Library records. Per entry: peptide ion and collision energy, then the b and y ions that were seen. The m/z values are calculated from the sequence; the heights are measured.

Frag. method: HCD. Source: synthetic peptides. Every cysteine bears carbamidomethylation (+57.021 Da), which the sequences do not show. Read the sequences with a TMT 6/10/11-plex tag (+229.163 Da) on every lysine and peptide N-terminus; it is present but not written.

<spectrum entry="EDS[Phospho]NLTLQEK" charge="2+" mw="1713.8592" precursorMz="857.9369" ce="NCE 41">
<productMz>359.213 376.276 474.240 505.318 633.377 746.461 847.509 960.593</productMz>
<intensity>649 999 929 340 230 150 70 30</intensity>
<assignment>"b1+" "y1+" "b2+" "y2+" "y3+" "y4+" "y5+" "y6+"</assignment>
</spectrum>

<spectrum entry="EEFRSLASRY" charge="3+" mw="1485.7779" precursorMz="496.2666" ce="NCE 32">
<productMz>182.081 359.213 396.216 425.214 426.738 439.732 488.255 500.272 531.793 564.793 575.309 609.336 635.324 653.359 696.367</productMz>
<intensity>110 210 190 90 20 60 999 859 130 70 160 170 140 50 380</intensity>
<assignment>"y1+" "b1+" "b4++" "y3+" "y7++" "b5++" "b2+" "y8++" "b7++" "y9++" "b8++" "y5+" "b3+" "b9++" "y6+"</assignment>
</spectrum>

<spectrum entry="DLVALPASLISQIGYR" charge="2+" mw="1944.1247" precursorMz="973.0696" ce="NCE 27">
<productMz>557.350 628.387 741.471 1204.668 1388.790</productMz>
<intensity>500 250 999 999 250</intensity>
<assignment>"b3+" "b4+" "b5+" "y11+" "y13+"</assignment>
</spectrum>

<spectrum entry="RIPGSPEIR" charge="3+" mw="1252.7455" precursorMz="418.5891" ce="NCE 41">
<productMz>175.119 193.639 250.181 257.653 288.203 298.708 327.218 370.734 378.206 386.271 417.246 419.261 483.782 499.355 514.298 601.330 653.430 658.352 740.462 755.405 868.489 966.557</productMz>
<intensity>779 430 30 160 999 30 100 460 20 160 220 90 240 20 400 110 30 210 40 250 50 20</intensity>
<assignment>"y1+" "b1++" "b2++" "y4++" "y2+" "b3++" "b4++" "b5++" "y7++" "b1+" "y3+" "b6++" "b7++" "b2+" "y4+" "y5+" "b4+" "y6+" "b5+" "y7+" "y8+" "b7+"</assignment>
</spectrum>

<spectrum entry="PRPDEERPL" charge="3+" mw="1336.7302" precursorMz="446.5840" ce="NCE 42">
<productMz>229.155 242.166 290.692 327.223 348.206 385.256 412.727 428.214 477.248 514.298 643.341 695.404 758.368 824.446 855.421 953.489</productMz>
<intensity>779 50 60 30 999 200 310 70 380 320 410 50 260 20 190 110</intensity>
<assignment>"y2+" "b2++" "b3++" "b1+" "b4++" "y3+" "b5++" "y7++" "b6++" "y4+" "y5+" "b4+" "y6+" "b5+" "y7+" "b6+"</assignment>
</spectrum>

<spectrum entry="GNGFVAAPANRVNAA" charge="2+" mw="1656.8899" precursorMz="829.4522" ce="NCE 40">
<productMz>287.192 401.235 458.256 530.305 605.324 642.854 644.347 704.393 749.410 775.430 812.437 846.467 883.474 954.512 1014.557 1053.580 1371.713</productMz>
<intensity>400 180 360 120 809 150 80 759 100 999 509 919 230 400 90 240 120</intensity>
<assignment>"b1+" "b2+" "b3+" "y5+" "b4+" "b11++" "y6+" "b5+" "b13++" "b6+" "y8+" "b7+" "y9+" "y10+" "b9+" "y11+" "y14+"</assignment>
</spectrum>

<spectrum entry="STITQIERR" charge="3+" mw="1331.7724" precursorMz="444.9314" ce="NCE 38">
<productMz>166.114 175.119 287.177 317.202 331.220 351.206 418.250 458.272 460.263 508.796 531.334 573.347 579.838 632.382 701.405 760.440 802.453 1002.567</productMz>
<intensity>609 829 60 200 170 50 999 80 70 120 579 70 160 200 60 180 70 100</intensity>
<assignment>"y2++" "y1+" "y4++" "b1+" "y2+" "y5++" "b2+" "y7++" "y3+" "y8++" "b3+" "y4+" "b8++" "b4+" "y5+" "b5+" "y6+" "b7+"</assignment>
</spectrum>

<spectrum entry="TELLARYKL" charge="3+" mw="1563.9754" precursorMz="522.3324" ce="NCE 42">
<productMz>132.102 331.218 404.766 440.284 457.287 460.260 489.360 496.826 553.368 573.345 617.890 652.423 686.429 757.466 879.561</productMz>
<intensity>90 150 30 70 200 949 380 130 240 999 140 509 470 150 40</intensity>
<assignment>"y1+" "b1+" "y4++" "y5++" "b6++" "b2+" "y2+" "y6++" "y7++" "b3+" "y8++" "y3+" "b4+" "b5+" "y5+"</assignment>
</spectrum>

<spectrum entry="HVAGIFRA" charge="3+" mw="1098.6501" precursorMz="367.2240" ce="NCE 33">
<productMz>184.118 233.652 246.156 269.171 297.682 393.224 466.298 506.309 537.335 563.330 594.356 634.367 733.436</productMz>
<intensity>270 90 30 40 30 320 230 100 40 999 100 539 40</intensity>
<assignment>"b1++" "b2++" "y2+" "b3++" "b4++" "y3+" "b2+" "y4+" "b3+" "y5+" "b4+" "y6+" "y7+"</assignment>
</spectrum>

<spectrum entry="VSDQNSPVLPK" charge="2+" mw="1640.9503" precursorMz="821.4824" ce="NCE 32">
<productMz>329.239 376.276 416.271 473.328 531.298 586.413 659.356 685.481 773.399 782.534 860.431 869.566 957.484 983.609 1056.552 1111.667 1169.636 1226.694 1313.726</productMz>
<intensity>160 80 50 999 340 170 70 10 130 180 210 60 20 30 180 60 240 10 50</intensity>
<assignment>"b1+" "y1+" "b2+" "y2+" "b3+" "y3+" "b4+" "y4+" "b5+" "y5+" "b6+" "y6+" "b7+" "y7+" "b8+" "y8+" "b9+" "y9+" "y10+"</assignment>
</spectrum>

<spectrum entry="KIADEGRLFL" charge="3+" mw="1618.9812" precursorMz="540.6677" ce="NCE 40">
<productMz>132.102 279.170 294.218 350.760 386.278 443.792 508.313 536.824 587.428 605.377 734.420 849.446 920.484 1033.568</productMz>
<intensity>175 185 381 144 155 999 288 319 41 237 546 82 206 134</intensity>
<assignment>"y1+" "y2+" "b1++" "b2++" "b3++" "b4++" "b5++" "b6++" "b1+" "y5+" "y6+" "y7+" "y8+" "y9+"</assignment>
</spectrum>